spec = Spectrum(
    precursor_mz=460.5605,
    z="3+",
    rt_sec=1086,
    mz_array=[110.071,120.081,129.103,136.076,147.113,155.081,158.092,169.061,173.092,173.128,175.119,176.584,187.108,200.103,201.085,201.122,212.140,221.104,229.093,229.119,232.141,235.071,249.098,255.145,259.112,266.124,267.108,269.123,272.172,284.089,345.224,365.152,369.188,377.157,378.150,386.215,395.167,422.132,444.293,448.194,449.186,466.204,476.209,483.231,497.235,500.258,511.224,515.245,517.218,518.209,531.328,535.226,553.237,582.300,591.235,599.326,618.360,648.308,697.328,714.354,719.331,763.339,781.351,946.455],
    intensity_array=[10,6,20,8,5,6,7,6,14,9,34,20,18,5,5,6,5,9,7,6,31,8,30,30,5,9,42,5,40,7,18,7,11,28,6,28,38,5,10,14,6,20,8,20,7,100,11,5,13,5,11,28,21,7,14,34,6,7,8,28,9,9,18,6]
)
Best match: EHQASLDVNNPR (confidence 0.99)
PTMs: none | Calculated monoisotopic mass: 1378.6589 Da | Error: +0.5 ppm | Intensity explained: 67% | Bonds covered: 10 of 11
Peak labels: y4 500.258, b2 267.108, y2 272.172, b3 395.167, y5 599.326, y1 175.119, y2-NH3 255.145, b2-H2O 249.098, b5-H2O 535.226, b3-H2O 377.157, y6 714.354, y3 386.215, b5 553.237, y4-NH3 483.231, b4 466.204, b7 781.351, b4-H2O 448.194, y3-NH3 369.188, immonium H 110.071, b7-H2O 763.339, int. SL-CO 173.128, int. HQ 266.124, y6-NH3 697.328, y1-NH3 158.092, int. NN 229.093, b6-H2O 648.308, y5-NH3 582.300, int. LD 229.119, int. SL 201.122, int. QA 200.103

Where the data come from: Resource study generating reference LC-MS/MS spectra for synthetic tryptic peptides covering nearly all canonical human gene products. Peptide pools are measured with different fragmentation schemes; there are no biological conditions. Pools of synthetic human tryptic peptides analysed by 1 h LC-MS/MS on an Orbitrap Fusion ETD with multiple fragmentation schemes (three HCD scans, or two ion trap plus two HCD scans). The sample: run type: standard. Method used for fragmentation: HCD. The sample consists of synthetic peptides.